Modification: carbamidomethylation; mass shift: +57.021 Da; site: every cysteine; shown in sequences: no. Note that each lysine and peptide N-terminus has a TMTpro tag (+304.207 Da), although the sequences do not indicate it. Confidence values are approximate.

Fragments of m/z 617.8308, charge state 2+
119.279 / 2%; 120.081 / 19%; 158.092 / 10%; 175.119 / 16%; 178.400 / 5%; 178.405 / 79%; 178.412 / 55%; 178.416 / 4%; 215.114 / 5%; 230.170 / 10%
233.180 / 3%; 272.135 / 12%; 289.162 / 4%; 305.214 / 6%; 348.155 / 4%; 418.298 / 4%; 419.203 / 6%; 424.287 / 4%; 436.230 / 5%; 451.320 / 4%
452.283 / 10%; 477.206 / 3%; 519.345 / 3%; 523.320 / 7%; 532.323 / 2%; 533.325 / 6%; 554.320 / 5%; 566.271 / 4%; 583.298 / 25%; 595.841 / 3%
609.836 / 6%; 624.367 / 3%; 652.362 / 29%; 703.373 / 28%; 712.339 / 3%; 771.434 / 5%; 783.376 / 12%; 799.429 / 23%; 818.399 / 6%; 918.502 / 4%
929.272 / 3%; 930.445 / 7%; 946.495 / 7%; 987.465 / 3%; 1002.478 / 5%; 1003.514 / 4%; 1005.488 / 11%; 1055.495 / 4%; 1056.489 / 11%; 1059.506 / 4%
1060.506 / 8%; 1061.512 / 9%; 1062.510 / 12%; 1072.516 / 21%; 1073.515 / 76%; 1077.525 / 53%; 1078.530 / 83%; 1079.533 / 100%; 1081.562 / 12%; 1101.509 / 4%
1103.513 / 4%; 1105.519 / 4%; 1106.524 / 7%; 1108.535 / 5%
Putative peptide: FAEFFGGR [secure]
Calculated monoisotopic mass: 1233.6467 Da
Mass error: +0.3 ppm
Intensity explained: 25%
Protein's organism: Homo sapiens
Measured neutral mass: 1233.647 Da
Peak annotations: y1 at 175.119 | y3 at 289.162 | y4 at 436.230 | y5 at 583.298 | y6 at 712.339 | y7 at 783.376 | b1 at 452.283 | b2 at 523.320 | b3 at 652.362 | b4 at 799.429 | b5 at 946.495 | b6 at 1003.514 | y1-NH3 at 158.092 | y2-NH3 at 215.114 | y3-NH3 at 272.135 | y4-NH3 at 419.203 | y5-NH3 at 566.271 | a1 at 424.287 | a3 at 624.367 | a4 at 771.434 | a5 at 918.502 | int. AEF at 348.155 | F immonium at 120.081 | whole tag at 305.214

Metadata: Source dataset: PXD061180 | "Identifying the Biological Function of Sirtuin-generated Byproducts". Organism of origin: Homo sapiens. Recorded for this sample: strain: HCT116; material: cell lysate; extract: soluble fraction after 48-58 °C heat gradient; multiplexed treatments: water control, O-acetyl-ADP-ribose, ADP-ribose, nicotinamide, NAD, AMP (1 mM each). Digestion protease: trypsin. The instrument was Orbitrap Fusion Lumos, and the fragmentation method was HCD.